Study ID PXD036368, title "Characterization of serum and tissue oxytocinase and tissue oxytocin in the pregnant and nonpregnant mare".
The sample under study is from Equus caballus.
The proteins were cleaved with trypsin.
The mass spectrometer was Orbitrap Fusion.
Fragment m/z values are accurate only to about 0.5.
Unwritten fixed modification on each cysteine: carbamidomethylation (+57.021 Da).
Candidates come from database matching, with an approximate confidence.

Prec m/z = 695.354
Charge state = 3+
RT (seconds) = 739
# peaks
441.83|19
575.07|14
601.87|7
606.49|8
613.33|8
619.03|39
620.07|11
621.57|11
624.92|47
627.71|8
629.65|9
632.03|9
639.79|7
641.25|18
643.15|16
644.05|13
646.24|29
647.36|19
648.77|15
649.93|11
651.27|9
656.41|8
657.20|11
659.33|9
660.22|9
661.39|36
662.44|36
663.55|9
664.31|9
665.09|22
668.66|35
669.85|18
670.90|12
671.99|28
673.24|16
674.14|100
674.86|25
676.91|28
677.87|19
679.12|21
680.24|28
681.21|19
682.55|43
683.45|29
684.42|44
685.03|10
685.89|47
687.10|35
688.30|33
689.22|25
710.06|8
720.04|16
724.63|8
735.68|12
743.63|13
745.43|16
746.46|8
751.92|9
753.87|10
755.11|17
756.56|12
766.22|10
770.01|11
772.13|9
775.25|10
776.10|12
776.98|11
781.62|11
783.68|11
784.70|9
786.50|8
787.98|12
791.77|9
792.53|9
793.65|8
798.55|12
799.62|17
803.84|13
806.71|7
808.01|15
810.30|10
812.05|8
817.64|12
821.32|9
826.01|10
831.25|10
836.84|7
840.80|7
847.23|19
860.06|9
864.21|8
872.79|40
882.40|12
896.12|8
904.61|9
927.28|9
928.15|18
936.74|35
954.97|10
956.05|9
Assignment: VLQEEAEKM(+15.99)KHVAEEAAR
Posterior probability: 99%
PTMs: oxidation on M9
Elemental formula: C87H146N26O31S
Backbone bonds with an ion: 8 of 17
Species: Equus caballus
Precursor neutral mass: 2083.040 Da
What each peak is:
y6: 646.24
y7: 745.43
y8: 882.40
y13(2+): 743.63
y14(2+): 808.01
y15(2+): 872.79
y16(2+): 936.74
y16(3+): 624.92
y17(3+): 662.44
b10(2+): 601.87
b12(2+): 720.04
y7 M+1: 746.46